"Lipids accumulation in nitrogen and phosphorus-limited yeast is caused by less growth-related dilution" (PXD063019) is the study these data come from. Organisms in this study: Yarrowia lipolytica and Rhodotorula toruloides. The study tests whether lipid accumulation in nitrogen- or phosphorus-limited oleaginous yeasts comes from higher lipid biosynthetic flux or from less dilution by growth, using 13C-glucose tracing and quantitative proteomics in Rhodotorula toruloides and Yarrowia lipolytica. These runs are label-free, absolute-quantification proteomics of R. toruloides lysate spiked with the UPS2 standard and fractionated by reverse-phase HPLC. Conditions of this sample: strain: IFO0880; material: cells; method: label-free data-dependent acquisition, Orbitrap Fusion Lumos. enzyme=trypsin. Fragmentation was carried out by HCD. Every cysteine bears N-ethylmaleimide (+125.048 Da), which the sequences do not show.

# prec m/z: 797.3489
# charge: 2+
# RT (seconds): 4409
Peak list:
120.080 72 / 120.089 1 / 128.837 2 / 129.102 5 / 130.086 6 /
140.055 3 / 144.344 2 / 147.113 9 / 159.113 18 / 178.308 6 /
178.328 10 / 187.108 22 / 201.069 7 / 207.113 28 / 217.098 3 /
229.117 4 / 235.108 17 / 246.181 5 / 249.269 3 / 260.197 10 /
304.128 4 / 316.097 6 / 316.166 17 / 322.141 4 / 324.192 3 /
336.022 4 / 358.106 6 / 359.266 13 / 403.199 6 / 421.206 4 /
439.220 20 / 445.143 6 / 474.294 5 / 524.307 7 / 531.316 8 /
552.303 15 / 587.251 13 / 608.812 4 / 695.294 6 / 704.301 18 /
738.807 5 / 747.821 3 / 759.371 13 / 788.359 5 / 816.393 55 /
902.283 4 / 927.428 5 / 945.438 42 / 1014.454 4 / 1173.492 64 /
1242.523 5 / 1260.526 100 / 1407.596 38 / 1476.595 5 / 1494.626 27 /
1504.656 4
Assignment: VSFSCEGCGDVLK (prob. 99%)
Formula: C68H104N16O24S2
Monoisotopic mass: 1592.6851 Da
Explained intensity: 85%
Cleavages seen: 12 of 12
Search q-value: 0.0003
From protein: RHTO0S11e05050g1_1 (RHTO0S_11e05050g, A0A061B7B8)
Position in protein: 2-14
Protein's organism: Rhodotorula toruloides
Order taken from the database: none
Annotated peaks: 120.080: Imm-F, 129.102: y1-18, 130.086: y1-17, 147.113: y1, 159.113: a2, 187.108: b2, 207.113: internal-SF-28, 217.098: internal-SF-18, 235.108: internal-SF, 260.197: y2, 304.128: internal-SFS-18, 316.097: internal-SC, 316.166: b3-18, 322.141: internal-SFS, 358.106: internal-CE, 359.266: y3, 403.199: b4-18, 421.206: b4, 445.143: internal-SCE, 474.294: y4, 531.316: y5, 587.251: y9^2, 695.294: y11-18^2, 704.301: y11^2, 738.807: y12-18^2, 747.821: y12^2, 759.371: y6, 816.393: y7, 927.428: y8-18, 945.438: y8, 1173.492: y9, 1242.523: y10-18, 1260.526: y10, 1407.596: y11, 1494.626: y12